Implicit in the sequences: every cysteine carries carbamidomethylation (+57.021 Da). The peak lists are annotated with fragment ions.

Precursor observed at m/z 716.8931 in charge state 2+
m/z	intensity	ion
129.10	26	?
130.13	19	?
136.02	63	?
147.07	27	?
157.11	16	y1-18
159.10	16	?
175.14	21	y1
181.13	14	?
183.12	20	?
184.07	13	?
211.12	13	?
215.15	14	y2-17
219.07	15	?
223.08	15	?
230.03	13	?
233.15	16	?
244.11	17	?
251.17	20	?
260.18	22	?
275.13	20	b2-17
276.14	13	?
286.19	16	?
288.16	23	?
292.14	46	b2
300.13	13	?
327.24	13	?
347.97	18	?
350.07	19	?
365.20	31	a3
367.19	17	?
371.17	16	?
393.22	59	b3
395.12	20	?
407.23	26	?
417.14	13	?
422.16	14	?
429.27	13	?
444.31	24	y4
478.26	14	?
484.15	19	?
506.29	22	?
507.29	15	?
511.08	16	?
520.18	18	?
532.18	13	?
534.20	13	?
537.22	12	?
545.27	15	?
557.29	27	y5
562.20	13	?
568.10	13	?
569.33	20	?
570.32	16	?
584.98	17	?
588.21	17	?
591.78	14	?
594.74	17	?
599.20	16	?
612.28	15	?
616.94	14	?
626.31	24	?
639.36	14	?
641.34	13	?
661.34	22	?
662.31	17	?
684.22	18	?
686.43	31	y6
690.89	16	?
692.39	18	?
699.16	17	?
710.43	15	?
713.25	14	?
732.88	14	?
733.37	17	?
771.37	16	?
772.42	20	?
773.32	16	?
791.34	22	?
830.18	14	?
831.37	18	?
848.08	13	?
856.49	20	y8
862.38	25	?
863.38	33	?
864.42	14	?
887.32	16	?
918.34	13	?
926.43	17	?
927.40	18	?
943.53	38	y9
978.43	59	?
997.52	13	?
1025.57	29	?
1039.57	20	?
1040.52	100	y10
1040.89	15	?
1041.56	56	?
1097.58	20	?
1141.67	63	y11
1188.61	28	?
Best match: YQTPSGLELLVGR
P(correct): 99%
Modifications: none | Elemental formula: C64H105N17O20 | Bonds covered: 8 of 12 | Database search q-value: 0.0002 | Organism: Trichodesmium erythraeum

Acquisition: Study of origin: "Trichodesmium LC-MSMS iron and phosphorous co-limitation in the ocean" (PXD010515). The sample comes from Trichodesmium erythraeum IMS101. Recorded for this sample: strain: IMS101. Proteins were subjected to digestion with trypsin. Note that the instrument was Orbitrap Fusion. Fragment masses are of low resolution, good to about 0.5 m/z.